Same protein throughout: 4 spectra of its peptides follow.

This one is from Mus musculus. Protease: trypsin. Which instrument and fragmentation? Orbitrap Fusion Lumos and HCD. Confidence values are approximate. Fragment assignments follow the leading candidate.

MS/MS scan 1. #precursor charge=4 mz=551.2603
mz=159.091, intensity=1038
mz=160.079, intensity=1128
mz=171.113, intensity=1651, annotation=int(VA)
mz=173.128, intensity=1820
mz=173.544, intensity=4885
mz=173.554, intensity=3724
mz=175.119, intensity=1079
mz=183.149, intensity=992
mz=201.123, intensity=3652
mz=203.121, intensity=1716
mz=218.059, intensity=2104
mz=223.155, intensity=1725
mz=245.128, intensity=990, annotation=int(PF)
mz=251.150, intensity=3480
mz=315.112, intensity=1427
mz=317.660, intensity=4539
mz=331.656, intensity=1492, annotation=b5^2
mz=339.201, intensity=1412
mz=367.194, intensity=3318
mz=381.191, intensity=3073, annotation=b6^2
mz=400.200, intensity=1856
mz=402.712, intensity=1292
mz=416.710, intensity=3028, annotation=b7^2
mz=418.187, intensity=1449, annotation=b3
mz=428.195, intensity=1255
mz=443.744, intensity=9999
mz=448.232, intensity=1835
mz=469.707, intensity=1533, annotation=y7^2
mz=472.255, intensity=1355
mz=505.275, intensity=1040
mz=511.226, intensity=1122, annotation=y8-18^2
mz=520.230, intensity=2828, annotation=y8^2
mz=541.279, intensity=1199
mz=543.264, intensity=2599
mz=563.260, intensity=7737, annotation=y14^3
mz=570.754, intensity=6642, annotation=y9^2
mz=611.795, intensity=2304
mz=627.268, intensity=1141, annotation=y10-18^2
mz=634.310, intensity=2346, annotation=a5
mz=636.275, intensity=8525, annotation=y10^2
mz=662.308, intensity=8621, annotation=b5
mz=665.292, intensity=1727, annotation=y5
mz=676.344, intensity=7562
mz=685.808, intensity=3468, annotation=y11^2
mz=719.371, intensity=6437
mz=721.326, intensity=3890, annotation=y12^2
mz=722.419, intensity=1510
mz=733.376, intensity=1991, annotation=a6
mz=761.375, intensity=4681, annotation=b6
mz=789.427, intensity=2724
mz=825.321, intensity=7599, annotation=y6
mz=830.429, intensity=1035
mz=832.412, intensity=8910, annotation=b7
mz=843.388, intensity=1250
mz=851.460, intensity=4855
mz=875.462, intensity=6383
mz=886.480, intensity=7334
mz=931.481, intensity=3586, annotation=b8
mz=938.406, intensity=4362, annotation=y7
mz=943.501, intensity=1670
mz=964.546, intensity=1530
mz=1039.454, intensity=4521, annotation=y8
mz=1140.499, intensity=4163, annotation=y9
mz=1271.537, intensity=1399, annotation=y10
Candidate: TC(+57.02)RPFVAVMTTLC(+57.02)DC(+57.02)KDK
Certainty: near certain

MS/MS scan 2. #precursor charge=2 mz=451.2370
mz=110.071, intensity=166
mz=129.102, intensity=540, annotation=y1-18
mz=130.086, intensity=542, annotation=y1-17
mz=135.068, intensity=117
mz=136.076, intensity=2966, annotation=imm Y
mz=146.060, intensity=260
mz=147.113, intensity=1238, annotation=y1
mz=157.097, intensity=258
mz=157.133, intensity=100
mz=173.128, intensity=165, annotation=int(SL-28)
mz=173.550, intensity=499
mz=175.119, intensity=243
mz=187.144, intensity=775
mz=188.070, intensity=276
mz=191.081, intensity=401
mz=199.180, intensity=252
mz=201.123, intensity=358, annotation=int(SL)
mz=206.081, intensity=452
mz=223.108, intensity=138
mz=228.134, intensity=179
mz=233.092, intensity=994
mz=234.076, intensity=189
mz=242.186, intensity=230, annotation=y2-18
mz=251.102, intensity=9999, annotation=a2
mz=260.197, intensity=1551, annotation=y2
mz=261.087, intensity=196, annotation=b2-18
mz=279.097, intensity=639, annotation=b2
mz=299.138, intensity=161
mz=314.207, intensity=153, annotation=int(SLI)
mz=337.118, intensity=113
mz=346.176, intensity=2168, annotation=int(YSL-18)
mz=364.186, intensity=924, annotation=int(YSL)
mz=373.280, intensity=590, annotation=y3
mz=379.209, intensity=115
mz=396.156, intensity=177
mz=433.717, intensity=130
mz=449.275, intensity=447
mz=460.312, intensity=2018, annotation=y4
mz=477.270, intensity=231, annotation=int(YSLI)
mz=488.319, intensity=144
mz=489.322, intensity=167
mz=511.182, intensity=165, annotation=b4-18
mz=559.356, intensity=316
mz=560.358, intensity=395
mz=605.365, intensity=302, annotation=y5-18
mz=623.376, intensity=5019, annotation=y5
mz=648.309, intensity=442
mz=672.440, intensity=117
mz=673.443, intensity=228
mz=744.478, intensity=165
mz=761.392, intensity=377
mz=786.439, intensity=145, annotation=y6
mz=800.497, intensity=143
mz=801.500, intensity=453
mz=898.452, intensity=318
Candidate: DYYSLIK
Certainty: near certain

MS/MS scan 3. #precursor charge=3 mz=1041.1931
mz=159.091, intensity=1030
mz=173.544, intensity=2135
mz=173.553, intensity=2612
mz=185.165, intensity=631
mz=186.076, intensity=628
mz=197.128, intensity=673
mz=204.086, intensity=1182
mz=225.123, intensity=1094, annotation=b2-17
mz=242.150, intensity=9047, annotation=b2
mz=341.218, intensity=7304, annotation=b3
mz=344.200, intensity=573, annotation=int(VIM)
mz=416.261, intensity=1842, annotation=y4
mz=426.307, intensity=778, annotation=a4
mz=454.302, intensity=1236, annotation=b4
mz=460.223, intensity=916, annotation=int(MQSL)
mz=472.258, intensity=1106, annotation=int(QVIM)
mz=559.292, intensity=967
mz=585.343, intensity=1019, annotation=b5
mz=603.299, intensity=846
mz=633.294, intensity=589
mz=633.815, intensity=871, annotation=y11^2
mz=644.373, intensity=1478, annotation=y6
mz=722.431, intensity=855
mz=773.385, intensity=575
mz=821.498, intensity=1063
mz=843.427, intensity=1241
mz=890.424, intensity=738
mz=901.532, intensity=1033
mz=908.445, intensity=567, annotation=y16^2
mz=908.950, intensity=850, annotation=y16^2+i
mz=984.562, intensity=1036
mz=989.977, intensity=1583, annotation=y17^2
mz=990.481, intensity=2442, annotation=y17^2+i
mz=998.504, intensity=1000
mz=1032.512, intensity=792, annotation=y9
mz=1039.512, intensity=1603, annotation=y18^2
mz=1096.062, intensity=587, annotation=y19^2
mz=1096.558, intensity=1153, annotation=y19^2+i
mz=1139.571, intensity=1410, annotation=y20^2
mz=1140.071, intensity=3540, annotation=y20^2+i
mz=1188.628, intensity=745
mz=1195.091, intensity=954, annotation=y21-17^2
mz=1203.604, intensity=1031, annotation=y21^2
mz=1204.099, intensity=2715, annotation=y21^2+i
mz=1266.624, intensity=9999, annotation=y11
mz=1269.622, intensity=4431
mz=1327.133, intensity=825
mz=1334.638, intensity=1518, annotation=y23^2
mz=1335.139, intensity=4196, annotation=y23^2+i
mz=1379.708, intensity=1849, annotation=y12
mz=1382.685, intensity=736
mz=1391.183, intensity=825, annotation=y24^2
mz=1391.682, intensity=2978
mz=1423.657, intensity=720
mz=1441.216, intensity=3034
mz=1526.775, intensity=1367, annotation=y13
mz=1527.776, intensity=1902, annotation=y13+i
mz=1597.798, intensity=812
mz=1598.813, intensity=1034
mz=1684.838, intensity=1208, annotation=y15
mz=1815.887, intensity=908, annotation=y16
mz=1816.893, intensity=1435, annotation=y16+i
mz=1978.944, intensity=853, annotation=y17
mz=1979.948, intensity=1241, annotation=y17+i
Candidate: LQVIMMQSLVYMSAFLPHC(+57.02)LDLDALGR
Certainty: near certain

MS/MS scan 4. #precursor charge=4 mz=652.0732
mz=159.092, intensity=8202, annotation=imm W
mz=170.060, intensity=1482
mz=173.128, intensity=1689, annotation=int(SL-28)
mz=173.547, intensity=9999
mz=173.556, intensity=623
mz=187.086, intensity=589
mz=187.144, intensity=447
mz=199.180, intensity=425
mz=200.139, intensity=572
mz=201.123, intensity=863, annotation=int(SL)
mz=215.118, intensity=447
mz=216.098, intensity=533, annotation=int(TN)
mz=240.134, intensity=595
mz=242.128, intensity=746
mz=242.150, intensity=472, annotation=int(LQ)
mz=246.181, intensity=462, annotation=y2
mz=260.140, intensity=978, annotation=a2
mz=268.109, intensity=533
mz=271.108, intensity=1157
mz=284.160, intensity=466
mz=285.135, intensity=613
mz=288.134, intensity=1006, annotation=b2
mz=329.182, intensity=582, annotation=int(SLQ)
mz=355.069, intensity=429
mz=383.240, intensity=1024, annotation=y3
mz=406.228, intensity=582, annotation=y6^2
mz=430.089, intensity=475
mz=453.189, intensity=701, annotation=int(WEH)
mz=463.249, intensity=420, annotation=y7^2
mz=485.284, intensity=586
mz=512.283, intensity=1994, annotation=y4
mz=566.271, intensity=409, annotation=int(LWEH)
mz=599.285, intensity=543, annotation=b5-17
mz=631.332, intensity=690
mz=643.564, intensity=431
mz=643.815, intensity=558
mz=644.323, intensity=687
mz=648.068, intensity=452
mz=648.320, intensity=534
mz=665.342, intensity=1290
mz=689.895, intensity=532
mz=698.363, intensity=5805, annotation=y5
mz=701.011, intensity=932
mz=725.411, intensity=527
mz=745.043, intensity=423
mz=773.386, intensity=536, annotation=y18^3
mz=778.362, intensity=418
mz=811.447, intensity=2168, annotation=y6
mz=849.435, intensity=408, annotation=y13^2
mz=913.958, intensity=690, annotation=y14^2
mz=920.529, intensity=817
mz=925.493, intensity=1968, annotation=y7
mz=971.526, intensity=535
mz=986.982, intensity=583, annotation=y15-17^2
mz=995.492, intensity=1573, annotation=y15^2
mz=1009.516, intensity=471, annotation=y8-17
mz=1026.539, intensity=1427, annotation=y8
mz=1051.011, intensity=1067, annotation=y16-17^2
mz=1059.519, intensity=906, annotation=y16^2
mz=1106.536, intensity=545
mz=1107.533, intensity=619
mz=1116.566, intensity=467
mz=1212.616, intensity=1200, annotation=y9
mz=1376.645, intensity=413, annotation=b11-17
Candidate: WTSLQYEEKEVWTNLWEHVK
Certainty: near certain

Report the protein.
E3 ubiquitin-protein ligase RNF213 (Rnf213, E9Q555).